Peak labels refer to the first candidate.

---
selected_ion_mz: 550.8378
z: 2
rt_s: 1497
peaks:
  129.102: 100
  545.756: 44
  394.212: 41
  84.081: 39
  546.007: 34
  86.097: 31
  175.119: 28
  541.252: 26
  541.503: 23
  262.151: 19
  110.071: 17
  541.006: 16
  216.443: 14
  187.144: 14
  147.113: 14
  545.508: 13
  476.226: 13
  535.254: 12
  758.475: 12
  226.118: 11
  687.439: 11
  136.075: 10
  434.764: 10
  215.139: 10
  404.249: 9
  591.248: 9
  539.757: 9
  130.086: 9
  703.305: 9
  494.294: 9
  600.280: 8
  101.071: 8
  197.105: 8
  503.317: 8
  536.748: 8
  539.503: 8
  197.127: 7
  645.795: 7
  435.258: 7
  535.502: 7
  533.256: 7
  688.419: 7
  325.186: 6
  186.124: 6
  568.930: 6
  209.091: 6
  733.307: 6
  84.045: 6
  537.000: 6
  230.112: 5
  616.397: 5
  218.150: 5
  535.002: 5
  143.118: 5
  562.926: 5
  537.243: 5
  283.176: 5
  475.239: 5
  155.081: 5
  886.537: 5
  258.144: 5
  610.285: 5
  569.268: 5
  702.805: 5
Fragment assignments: y1 = 147.113; y3 = 404.249; y4 = 503.317; y5 = 616.397; y6 = 687.439; y7 = 758.475; y8 = 886.537; y9^2 = 494.294; b2 = 215.139; y1-H2O = 129.102; y1-NH3 = 130.086; y2-H2O = 258.144; y8-H2O^2 = 434.764; y8-NH3^2 = 435.258; b2-H2O = 197.127; b3-H2O = 325.186; a2 = 187.144; imm(E-H2O) = 84.045; imm(K-NH3) = 84.081; imm(L/I) = 86.097; imm(Q) = 101.071
Top candidate: LTQAAIVKEK (99%)
Modified residues: none | Chemical formula: C49H89N13O15 | Monoisotopic mass: 1099.6601 Da | Bond coverage: 8 of 9 | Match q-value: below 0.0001 | Residues the ladder does not order: K8-E9

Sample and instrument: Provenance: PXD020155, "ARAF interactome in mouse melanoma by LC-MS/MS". The sample originates from Mus musculus. Recorded for this sample: strain: NRAS-mutated mouse melanoma cells; material: cultured melanoma cells; medium: HAM F-12 with 10% fetal bovine serum; extract: anti-ARAF immunoprecipitation, on-bead tryptic digest. For digestion, trypsin was used. Instrument used: Q Exactive HF-X. Fragmentation used: HCD.